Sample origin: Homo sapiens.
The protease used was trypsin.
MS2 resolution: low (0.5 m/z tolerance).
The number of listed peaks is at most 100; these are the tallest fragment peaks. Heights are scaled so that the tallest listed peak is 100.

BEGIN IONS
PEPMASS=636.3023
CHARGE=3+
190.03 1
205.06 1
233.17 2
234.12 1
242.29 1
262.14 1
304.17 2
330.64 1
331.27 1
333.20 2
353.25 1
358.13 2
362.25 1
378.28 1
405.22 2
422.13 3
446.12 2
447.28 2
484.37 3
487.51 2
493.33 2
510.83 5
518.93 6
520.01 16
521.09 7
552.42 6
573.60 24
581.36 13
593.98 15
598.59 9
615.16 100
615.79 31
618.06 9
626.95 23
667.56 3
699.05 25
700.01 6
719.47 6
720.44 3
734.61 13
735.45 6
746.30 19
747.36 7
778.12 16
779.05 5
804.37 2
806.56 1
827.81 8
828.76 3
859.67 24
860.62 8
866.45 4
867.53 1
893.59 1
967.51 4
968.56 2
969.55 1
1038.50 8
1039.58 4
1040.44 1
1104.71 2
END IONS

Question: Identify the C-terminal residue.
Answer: Arginine (R).

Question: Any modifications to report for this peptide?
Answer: Yes. Modification list: acetylation on the N-terminus, oxidation on M1 and oxidation on M9.

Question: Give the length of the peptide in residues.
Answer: The peptide is 17 residues long.

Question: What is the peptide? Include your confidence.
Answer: [Acetyl]-M[Oxidation]YSAHRPLM[Oxidation]PASSAASR (0.99)

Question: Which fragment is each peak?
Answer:
333.20  y3
746.30  y8
447.28  y9 2+
552.42  y11 2+
699.05  y13 2+
734.61  y14 2+
778.12  y15 2+
859.67  y16 2+
573.60  y16 3+
581.36  b9 2+
422.13  b3-H2O
747.36  y8 13C

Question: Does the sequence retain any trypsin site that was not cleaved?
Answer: Missed sites: 0.

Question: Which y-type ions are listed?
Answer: y3, y8, y9, y11, y13, y14, y15 and y16.